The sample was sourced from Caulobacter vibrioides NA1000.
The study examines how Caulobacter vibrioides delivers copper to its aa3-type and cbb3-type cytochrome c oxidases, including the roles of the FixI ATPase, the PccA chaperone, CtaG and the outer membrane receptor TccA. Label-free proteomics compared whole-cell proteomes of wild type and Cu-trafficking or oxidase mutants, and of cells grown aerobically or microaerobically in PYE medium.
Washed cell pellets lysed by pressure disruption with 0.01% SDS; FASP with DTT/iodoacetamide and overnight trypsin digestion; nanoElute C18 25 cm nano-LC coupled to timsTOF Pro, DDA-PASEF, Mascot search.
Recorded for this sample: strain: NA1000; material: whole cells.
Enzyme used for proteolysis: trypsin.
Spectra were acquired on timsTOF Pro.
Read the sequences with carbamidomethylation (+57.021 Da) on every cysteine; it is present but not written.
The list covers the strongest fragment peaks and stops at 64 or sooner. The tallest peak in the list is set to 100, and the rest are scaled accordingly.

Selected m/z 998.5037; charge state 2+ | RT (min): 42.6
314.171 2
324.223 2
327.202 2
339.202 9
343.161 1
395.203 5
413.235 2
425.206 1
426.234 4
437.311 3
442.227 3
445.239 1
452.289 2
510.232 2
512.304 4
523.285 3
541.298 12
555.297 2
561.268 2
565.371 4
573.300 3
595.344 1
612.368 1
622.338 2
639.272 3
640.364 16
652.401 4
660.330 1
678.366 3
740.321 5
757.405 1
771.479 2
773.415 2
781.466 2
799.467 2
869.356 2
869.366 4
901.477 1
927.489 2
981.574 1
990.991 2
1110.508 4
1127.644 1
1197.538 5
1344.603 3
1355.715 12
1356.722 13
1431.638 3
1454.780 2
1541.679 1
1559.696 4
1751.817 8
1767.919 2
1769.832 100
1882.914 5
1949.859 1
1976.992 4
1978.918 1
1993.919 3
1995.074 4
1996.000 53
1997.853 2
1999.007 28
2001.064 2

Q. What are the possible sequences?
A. LLPLQSFSLQETEDGYR (99%)

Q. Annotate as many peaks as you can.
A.
- y3+ +GYR, 395.20
- y4+ +D, 510.23
- y5+ +E, 639.27
- y6+ +T, 740.32
- y7+ +E, 869.37
- y9+ +LQ, 1110.51
- y10+ +S, 1197.54
- y11+ +F, 1344.60
- y12+ +S, 1431.64
- y13+ +Q, 1559.70
- y15+ +PL, 1769.83
- y16+ +L, 1882.91
- b4+, 437.31
- b5+ +Q, 565.37
- b6+ +S, 652.40
- b7+ +F, 799.47
- b10+ +SLQ, 1127.64
- y13-H2O+, 1541.68
- y15-H2O+, 1751.82
- b7-H2O+, 781.47
- b9-H2O+, 981.57
- a7+, 771.48
- p+, 1996.00
- PLQ internal, 339.20
- PLQS internal, 426.23
- LPLQ internal, 452.29
- PLQSF internal, 573.30
- PLQSFS internal, 660.33
Likely also present: VQVDVVPPPGFSSDLPTLK, 2+, precursor 998.04. Ions: b3+ 327.20, b4+ 442.23, b5+ 541.30, b6+ 640.36, y13+ 1355.72, y14+ 1454.78